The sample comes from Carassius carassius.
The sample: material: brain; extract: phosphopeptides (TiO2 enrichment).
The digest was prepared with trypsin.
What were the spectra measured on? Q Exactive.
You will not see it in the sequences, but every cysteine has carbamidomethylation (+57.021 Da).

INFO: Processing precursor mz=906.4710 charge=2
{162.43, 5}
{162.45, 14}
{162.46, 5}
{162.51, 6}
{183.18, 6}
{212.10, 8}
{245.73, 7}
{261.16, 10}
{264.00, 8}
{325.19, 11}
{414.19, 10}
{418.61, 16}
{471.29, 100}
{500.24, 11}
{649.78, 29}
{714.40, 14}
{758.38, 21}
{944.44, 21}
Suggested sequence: LEQEIDQLESGVPLNK (fairly confident, 90%)
Monoisotopic mass: 1810.9313 Da; Precursor mass error: -2.1 ppm
Assignments: {"261.16": "y(2)", "471.29": "y(4)", "714.40": "y(7)", "500.24": "b(4)", "325.19": "int PLN"}